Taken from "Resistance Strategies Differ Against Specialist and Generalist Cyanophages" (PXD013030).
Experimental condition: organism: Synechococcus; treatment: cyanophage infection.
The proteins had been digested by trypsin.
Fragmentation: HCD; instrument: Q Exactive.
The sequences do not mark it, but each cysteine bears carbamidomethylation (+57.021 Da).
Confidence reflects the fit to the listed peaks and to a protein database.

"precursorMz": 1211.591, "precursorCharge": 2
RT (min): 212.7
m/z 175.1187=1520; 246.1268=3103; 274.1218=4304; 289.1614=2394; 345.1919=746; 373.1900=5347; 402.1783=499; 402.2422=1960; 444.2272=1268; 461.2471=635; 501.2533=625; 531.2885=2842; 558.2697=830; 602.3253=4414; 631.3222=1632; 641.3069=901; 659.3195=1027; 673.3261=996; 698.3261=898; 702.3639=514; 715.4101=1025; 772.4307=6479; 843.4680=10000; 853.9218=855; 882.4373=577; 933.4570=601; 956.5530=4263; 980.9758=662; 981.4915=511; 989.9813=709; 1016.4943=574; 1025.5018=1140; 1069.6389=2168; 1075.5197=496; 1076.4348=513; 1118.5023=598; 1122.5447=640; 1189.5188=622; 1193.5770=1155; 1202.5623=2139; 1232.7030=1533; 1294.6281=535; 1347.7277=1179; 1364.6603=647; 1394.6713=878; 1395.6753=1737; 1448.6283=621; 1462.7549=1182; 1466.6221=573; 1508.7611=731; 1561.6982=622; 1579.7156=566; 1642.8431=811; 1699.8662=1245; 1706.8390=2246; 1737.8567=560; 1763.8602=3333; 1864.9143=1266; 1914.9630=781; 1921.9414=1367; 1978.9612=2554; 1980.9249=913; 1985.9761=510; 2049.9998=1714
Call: CLVAGGTGPM[Oxidation]DDYLIAGLAEINR
Assignment confidence: 95%
Competing matches: CLVAGGTGP[Oxidation]MDDYLIAGLAEINR (confidence 5%)
Modifications: oxidation on M10; Molecular formula: C103H168N28O35S2; Share of listed intensity explained: 84%; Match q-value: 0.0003; Cleavage: one end was not made by the enzyme
Peak assignments (first sequence): 843.47 (y8), 772.43 (y7), 373.19 (b3), 602.33 (y5), 274.12 (b2), 956.55 (y9), 1763.86 (y16), 246.13 (a2), 531.29 (y4), 1978.96 (y19), 289.16 (y2), 1706.84 (y15), 1069.64 (y10), 402.24 (y3), 2050.00 (y20), 631.32 (a7), 1232.70 (y11), 175.12 (y1), 1921.94 (y18), 444.23 (b4), 1864.91 (y17), 1699.87 (y16-CH4SO), 1462.75 (y13), 1347.73 (y12), 1025.50 (y20++), 659.32 (b7), 715.41 (y6), 641.31 (b7-H2O), 698.33 (b8-H2O), 853.92 (y15++), 558.27 (b6), 1642.84 (y15-CH4SO), 1914.96 (y19-CH4SO), 345.19 (a3), 989.98 (y19++), 980.98 (y19-H2O++), 501.25 (b5), 1561.70 (b15-H2O), 1448.63 (b14-H2O), 882.44 (y16++), 1016.49 (y20-H2O++), 1466.62 (b14), 1579.72 (b15)